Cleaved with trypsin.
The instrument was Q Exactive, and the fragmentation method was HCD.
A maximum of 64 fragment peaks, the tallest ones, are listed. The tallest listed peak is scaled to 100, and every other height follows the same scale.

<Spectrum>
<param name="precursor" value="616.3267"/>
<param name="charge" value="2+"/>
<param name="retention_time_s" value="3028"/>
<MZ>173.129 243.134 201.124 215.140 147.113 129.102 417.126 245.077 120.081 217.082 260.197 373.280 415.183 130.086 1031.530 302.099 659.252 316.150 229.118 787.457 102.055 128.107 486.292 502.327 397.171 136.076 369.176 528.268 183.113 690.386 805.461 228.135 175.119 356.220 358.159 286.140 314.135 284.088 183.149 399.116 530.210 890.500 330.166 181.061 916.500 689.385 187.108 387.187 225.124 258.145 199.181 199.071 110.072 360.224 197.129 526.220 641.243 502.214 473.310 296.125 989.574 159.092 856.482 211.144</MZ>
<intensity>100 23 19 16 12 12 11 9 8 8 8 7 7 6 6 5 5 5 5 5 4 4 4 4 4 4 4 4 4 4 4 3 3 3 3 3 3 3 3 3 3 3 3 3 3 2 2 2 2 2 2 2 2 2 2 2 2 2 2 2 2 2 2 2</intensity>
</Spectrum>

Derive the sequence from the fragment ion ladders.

The precursor sits at m/z 616.3267 with charge 2+, so the neutral mass is 1230.639 Da.

y series, C-terminal end first, starting from the mass of water plus a proton (19.018):
y1 147.113: +128.095 = K
y2 260.197: +113.084 = L/I
y3 373.280: +113.083 = L/I
y4 502.327: +129.047 = E
y(n) 787.457: +285.130 = a gap that fits E + R, or V + W (order open)
y(n) 916.500: +129.043 = E
y(n) 1031.530: +115.030 = D
The gap from the last y ion to the whole peptide (MH+) is 200.12, which corresponds to a gap that fits L/I + S, or T + V (order open)

b series from the N-terminal end, starting value H+ (1.007):
b2 201.124: +200.117 = a gap that fits L/I + S, or T + V (order open)
b3 316.150: +115.026 = D
b(n) 502.214: +186.064 = a gap that fits W, or A + D, or E + G (order open)

Joining the ladders at b 502.214 and y 787.457: 57.02 = G
Joining the ladders at b 502.214 and y 502.327: 228.11 = a gap that fits D + L/I, or E + V, or M + P (order open)

Result: [200.117 Da]DEG[228.11 Da]ELLK, incomplete where a mass is shown. Leu and Ile weigh the same, so both are written L.

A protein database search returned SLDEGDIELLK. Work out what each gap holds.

200.117 Da is SL, whose residues add up to 200.116.
228.11 Da is DI, whose residues add up to 228.111.
The whole peptide comes to 1230.634 Da, against 1230.639 measured.

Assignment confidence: confident, 99%
Labelled peaks:
173.13  a2
243.13  int IE
201.12  b2
215.14  int IE-28
147.11  y1
129.10  y1-18
417.13  int DEGD
245.08  int DE
217.08  int DE-28
260.20  y2
373.28  y3
415.18  int LDEG
130.09  y1-17
1031.53  y9
302.10  int DEG
316.15  b3
229.12  int LD
787.46  y7
102.06  Imm-E
502.33  y4
183.11  b2-18
356.22  int IEL
358.16  int LDE
286.14  int GDI
284.09  int DEG-18
916.50  y8
225.12  int IE-18
502.21  b5